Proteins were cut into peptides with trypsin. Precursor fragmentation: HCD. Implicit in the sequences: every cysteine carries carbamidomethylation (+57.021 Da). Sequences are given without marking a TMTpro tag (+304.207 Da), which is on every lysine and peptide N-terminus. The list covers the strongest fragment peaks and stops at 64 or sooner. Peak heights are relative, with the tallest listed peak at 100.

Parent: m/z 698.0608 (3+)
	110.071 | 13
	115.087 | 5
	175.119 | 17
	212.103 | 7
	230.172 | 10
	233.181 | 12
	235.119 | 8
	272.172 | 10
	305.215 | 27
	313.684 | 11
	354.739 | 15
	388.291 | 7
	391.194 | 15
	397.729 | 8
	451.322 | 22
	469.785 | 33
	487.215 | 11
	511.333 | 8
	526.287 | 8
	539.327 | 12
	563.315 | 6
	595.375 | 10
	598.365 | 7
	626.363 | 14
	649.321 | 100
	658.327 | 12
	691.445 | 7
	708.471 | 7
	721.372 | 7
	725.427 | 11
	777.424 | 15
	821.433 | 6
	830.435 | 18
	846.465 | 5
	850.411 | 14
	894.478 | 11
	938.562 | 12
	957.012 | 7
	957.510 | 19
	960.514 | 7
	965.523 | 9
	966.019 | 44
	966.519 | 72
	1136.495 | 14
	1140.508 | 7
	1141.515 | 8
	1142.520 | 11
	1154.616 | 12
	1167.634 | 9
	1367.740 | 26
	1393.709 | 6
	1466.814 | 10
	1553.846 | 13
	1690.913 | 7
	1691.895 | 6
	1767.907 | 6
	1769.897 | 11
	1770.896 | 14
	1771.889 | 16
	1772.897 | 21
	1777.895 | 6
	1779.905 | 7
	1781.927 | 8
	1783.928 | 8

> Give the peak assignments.
110.07	Imm-H
305.22	tag ion
313.68	b3++
354.74	y3++
397.73	b5-H2O++
451.32	y1
469.79	y5++
511.33	a2
539.33	b2
598.37	a3
626.36	b3
691.45	y3-NH3
708.47	y3
725.43	b4
777.42	y11++
821.43	b12++
938.56	y5
1154.62	b8
1167.63	y7
1367.74	y9
1466.81	y10
1553.85	y11
1690.91	y12

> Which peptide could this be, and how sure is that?
PHSVSLNDTETRK, confident, 99%

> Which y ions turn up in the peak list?
y1, y3, y5, y7, y9, y10, y11 and y12.

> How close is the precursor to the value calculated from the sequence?
Calc. m/z 698.0596, error +1.7 ppm.

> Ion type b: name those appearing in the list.
b2, b3, b4, b8 and b12.

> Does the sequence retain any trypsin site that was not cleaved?
It contains 1, located after R12.